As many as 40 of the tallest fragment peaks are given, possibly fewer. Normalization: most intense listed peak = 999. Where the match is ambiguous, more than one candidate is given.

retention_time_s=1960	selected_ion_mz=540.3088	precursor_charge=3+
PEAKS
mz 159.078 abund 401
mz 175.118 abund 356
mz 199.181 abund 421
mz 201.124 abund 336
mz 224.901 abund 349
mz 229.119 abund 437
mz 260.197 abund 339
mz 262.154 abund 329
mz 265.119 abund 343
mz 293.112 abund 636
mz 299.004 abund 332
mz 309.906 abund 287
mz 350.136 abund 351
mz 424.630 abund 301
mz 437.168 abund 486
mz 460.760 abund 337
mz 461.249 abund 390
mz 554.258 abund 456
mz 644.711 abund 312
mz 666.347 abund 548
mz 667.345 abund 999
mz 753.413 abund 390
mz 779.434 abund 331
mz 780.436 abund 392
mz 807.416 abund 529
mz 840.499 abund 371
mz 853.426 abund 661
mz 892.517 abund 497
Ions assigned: 260.197 (y2 +LK) | 666.347 (y6) | 779.434 (y7 +I) | 892.517 (y8 +L) | 753.413 (y13 2+) | 229.119 (b2 +LD) | 201.124 (a2) | 350.136 (int. GEY)
Interpretation: LDQELKLIGEYGLK, 0.90
Mods: none
Precursor error: +4.2 ppm
Intensity explained: 27%
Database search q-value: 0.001
Stretches of unproven order: Q3-K6, G9-G12, L13-K14

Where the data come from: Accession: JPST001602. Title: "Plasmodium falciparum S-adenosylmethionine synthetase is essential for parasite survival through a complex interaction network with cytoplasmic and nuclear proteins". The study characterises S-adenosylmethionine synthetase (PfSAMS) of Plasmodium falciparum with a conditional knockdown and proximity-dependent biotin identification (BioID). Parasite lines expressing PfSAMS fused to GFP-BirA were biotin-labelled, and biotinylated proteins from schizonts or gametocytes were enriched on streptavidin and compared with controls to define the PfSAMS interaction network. Recorded for this sample: organism: Plasmodium falciparum; strain: NF54; extract: streptavidin pull-down of biotinylated proteins; method: nanoLC-MS/MS Orbitrap Exploris 480 DDA positive mode. For digestion, trypsin was used. MS2 fragmentation method: HCD.